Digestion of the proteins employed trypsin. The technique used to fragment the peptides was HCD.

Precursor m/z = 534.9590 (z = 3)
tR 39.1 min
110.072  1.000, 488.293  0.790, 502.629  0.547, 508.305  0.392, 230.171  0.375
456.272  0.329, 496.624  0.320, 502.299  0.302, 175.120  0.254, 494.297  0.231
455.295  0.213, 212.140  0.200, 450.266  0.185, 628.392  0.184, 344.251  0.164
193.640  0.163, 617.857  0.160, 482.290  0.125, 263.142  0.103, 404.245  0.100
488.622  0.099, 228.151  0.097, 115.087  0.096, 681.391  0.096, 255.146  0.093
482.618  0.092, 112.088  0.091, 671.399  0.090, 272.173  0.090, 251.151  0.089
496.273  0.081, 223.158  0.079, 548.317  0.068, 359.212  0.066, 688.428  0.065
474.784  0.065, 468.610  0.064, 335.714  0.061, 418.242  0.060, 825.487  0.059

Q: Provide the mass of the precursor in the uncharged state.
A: In daltons, 1601.855, from (m/z − 1.00728) × 3.

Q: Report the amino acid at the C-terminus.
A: Arginine [R].

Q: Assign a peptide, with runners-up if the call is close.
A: [+229.1629]-RS[+79.9663]PQHLFRPR
Chance of being right: 0.99
Alternative assignments: n/a

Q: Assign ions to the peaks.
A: Imm-H at 110.072, Imm-R-NH3 at 112.088, y1 at 175.120, b1^2 at 193.640, b2-H3PO4^2 at 228.151, tag ion at 230.171, y2-NH3 at 255.146, y2 at 272.173, b2-H3PO4 at 455.295, precursor-H3PO4^3 at 502.299, precursor-H3PO4^3+i at 502.629, y5-NH3 at 671.399, y5 at 688.428, y6 at 825.487

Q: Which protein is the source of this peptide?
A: Adenylate cyclase type 2 (Adcy2, Q80TL1), residues 470 to 479.

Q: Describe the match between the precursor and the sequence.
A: Compared with the calculated m/z (534.9575), the error amounts to +2.8 ppm.

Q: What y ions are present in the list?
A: y1, y2, y5 and y6.

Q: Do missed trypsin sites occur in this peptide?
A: Yes, 1; the enzyme did not cut after R1.